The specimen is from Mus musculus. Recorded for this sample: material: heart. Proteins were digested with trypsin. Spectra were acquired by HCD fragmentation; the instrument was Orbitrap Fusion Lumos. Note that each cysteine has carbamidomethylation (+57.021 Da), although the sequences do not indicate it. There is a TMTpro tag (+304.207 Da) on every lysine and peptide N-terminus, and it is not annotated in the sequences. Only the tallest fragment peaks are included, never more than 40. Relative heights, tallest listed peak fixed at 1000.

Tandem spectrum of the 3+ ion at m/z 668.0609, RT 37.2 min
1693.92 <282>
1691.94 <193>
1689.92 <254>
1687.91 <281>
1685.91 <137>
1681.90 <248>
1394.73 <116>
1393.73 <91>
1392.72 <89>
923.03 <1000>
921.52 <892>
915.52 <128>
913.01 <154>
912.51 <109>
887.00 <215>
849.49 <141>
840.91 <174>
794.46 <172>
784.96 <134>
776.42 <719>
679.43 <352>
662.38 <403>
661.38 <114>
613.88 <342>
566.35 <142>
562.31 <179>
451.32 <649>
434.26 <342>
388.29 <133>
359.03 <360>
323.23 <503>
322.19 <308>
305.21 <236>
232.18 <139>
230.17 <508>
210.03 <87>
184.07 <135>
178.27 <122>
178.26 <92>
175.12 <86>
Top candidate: EQVDKDLDK
Confidence in the match: 0.99
Formula: C69[13C]21H151N15[15N]6O28 | Calculated monoisotopic mass: 2001.1564 Da | Mass error: +2.2 ppm | Intensity explained: 35% | Cleavages seen: 8 of 8 | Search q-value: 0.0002 | Source protein: Exopolyphosphatase PRUNE1 (Prune1, Q8BIW1) | Taxon: Mus musculus | Residues whose order the peaks leave open: none
Peak identities: cleaved tag 305.21, b_1 434.26, y_1 451.32, b_2 562.31, y_2 566.35, y_5 2+ 613.88, b_3 661.38, b_6 2+ 662.38, y_3 679.43, b_4 776.42, y_8 2+ 784.96, y_4 794.46